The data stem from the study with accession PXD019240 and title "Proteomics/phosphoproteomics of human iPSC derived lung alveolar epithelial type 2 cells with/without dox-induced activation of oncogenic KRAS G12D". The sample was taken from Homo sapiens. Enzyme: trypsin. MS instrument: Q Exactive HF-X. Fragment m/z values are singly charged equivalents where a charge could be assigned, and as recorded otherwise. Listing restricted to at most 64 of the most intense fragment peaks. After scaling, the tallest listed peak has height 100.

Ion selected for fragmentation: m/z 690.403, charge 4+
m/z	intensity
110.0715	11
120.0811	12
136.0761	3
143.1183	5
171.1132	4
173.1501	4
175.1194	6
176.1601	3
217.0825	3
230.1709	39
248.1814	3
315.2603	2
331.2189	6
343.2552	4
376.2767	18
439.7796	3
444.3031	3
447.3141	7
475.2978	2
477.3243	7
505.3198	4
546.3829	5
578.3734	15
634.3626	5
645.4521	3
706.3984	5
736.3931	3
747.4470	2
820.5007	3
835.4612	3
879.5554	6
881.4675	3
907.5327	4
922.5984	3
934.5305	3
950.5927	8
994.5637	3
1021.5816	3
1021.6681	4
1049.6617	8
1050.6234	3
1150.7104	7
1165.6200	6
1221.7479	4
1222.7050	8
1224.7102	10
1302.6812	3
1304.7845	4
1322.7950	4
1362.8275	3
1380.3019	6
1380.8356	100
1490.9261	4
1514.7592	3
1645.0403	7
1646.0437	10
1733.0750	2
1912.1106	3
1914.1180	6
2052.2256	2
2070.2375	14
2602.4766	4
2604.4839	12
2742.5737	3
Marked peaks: y1 +K[TMT6plex] (376.2767) | y2 +A (447.3141) | y9 (1645.0403) | b1 +[TMT6plex]-L (343.2552) | b2 +T (444.3031) | b4 +FD (706.3984) | a1 (315.2603) | immonium F (120.0811) | intact tag (230.1709) | y9 13C (1646.0437)
Proposed sequence: [TMT6plex]-LTFDSSFSPNTGK[TMT6plex]K[TMT6plex]NAK[TMT6plex], probability 90%
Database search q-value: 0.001 | Source protein: Non-selective voltage-gated ion channel VDAC1 (VDAC1, P21796) | Species: Homo sapiens